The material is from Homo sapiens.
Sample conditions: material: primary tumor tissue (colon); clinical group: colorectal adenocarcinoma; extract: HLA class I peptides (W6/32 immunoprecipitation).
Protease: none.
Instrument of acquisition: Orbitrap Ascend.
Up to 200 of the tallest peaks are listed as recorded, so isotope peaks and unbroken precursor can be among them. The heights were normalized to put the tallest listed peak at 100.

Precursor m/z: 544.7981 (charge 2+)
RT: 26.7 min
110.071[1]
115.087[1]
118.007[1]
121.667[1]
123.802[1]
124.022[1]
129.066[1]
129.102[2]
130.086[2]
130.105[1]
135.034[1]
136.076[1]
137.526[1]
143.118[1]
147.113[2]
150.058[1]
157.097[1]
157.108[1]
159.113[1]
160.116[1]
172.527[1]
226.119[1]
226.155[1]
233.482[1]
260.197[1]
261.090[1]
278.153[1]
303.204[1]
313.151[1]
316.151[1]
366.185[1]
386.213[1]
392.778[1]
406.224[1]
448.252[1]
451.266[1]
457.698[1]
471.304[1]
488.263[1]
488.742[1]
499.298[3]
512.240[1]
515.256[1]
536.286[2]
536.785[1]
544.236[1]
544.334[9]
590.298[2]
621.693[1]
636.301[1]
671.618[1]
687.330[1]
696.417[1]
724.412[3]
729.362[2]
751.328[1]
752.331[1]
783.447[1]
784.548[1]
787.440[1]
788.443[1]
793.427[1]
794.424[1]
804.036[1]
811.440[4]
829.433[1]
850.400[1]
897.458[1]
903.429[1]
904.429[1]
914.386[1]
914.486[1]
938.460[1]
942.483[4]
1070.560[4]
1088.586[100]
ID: RTQLPQSMK - 0.99
Modified residues: none | Theoretical neutral mass: 1087.5808 Da | Explained intensity: 78% | Backbone bonds with an ion: 5 of 8 | Taxon: Homo sapiens | Order taken from the database: R1-Q3, P5-Q6
Peak assignments: 129.102 = y(1)-H2O, 130.086 = y(1)-NH3, 130.105 = y(1)-H2O isotope, 147.113 = y(1), 278.153 = y(2), 386.213 = b(3), 406.224 = b(7)²⁺, 471.304 = a(4), 499.298 = b(4), 536.286 = parent-NH3²⁺, 536.785 = parent-NH3²⁺ isotope, 590.298 = y(5), 696.417 = a(6), 724.412 = b(6), 783.447 = a(7), 793.427 = b(7)-H2O, 794.424 = b(7)-H2O isotope, 811.440 = b(7), 914.486 = y(8)-H2O, 942.483 = b(8), 1088.586 = parent